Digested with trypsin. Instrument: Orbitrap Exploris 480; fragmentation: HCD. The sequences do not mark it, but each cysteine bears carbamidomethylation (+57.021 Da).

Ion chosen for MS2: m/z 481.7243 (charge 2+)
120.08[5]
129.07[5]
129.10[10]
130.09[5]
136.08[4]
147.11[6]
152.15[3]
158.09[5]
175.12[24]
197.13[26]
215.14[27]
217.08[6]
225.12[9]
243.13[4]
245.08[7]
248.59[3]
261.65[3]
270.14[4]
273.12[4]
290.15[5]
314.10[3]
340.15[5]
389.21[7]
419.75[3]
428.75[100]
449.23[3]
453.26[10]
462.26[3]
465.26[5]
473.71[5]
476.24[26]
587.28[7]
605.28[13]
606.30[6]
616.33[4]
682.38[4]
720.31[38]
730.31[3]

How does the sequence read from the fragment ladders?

Precursor m/z = 481.7243, charge = 2+, neutral mass = 961.434 Da.

We read the y series from the C-terminus, starting from water plus a proton (19.018):
y1 175.12: +156.10 = R
y2 290.15: +115.03 = D
y3 389.21: +99.06 = V
y4 476.24: +87.03 = S
y5 605.28: +129.04 = E
y6 720.31: +115.03 = D
What remains between the final y ion and the whole peptide (MH+)? 242.13 = tentatively E + L/I, or K + N, order unknown

These steps get as far as <gap 242.13>DESVDR, leaving the gaps open.

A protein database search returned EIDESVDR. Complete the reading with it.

EI weighs 242.127, for the gap of 242.13.
Whole peptide: calculated 961.435 Da, measured 961.434.

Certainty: secure
Explained peaks: [(720.31, "y6"), (215.14, "a2"), (476.24, "y4"), (175.12, "y1"), (605.28, "y5"), (225.12, "b2-H2O"), (389.21, "y3"), (587.28, "y5-H2O"), (245.08, "internal-DE"), (217.08, "internal-ES"), (340.15, "b3-H2O"), (290.15, "y2"), (158.09, "y1-NH3"), (273.12, "y2-NH3"), (243.13, "b2")]